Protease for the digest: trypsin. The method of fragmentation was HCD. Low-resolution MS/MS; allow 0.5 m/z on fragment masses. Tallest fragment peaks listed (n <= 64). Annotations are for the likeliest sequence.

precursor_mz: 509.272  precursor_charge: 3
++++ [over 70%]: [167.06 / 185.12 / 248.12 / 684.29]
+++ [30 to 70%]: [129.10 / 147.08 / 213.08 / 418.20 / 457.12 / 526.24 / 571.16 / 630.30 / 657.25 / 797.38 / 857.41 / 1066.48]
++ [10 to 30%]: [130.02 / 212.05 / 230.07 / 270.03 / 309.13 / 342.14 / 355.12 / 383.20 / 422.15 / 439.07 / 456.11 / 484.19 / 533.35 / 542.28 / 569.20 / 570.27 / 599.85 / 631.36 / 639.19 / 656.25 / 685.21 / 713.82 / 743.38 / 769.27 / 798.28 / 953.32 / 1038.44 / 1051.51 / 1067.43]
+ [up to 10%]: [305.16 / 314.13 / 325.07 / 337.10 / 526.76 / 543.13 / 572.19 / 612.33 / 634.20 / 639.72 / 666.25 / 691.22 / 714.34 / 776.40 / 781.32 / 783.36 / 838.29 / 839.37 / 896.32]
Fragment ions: y2 (248.12), a2 (185.12), y6 (630.30), y1-H2O (129.10), y4 (418.20), y1 (147.08), y9++ (526.24), y11++ (657.25), b2 (213.08), y8 (857.41), y10++ (599.85), y12++ (713.82), y2-H2O (230.07), y7 (743.38), b6-H2O++ (383.20), y5 (533.35), y9 (1051.51), y6 13C (631.36), b6 (783.36), b7 (896.32), y6-H2O (612.33), b11++ (639.72)
Interpretation: VLDFH[+57.0215]NLPDGITK
Estimated probability: 0.90
Mods: carbamidomethylation on H5; Molecular formula: C69H108N18O21; Theoretical neutral mass: 1524.7936 Da; Explained intensity: 45%; Cleavages seen: 11 of 12; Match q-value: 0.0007; Observed mass: 1524.794 Da; Residues whose order the peaks leave open: G10-I11